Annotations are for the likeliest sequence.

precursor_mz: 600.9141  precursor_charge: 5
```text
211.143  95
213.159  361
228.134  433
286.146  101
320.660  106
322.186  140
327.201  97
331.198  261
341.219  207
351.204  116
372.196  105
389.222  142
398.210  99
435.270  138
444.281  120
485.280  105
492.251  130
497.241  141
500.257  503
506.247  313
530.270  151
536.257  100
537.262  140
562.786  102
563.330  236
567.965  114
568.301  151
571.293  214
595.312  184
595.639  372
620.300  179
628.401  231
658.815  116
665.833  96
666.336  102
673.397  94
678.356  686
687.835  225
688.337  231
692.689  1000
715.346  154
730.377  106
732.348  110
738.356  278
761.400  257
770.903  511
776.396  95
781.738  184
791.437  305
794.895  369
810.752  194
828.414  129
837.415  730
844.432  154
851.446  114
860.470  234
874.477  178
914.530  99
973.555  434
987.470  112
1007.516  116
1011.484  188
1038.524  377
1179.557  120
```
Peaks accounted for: {"b6^2+": 286.146, "b7-H2O^2+": 320.660, "b4": 372.196, "y4": 492.251, "int(PGRGE)": 497.241, "b5": 500.257, "int(PGPHF)": 536.257, "b6": 571.293, "y12^2+": 665.833, "y12^2+ M+1": 666.336, "y19^3+": 692.689, "b8": 715.346, "y20^3+": 730.377, "y14^2+": 770.903, "y22^3+": 781.738, "y23^3+": 810.752, "y15^2+": 844.432, "y19^2+": 1038.524}
Sequence: RGASQASGPLPGPHFPLPGRGEVWGPGYR (probable)
Modifications: none | Formula: C136H202N42O36 | Monoisotopic mass: 2999.5267 Da | Bonds covered: 11 of 28 | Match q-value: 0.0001 | Source protein: Thyroid receptor-interacting protein 6 (TRIP6, Q15654) | Position in protein: 186-214 | Taxon: Homo sapiens | Order not shown by the fragments: R1-S4, P11-H14, P16-L17, P18-G25, P26-R29
Apparently also in the isolation window: KPLFHGDSEIDQLFR/3 at m/z 601.31, with y2 322.186, y3 435.270, y4 563.330, y5 678.356, y6 791.437, y8 1007.516, b9 1011.484, y10 1179.557

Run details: Species sampled: Homo sapiens. Recorded for this sample: strain: HEK293; material: cell lysate; extract: GFP-Trap affinity pull-down. Protease: trypsin. The mass spectrometer used was Q Exactive HF-X, with HCD as the fragmentation method.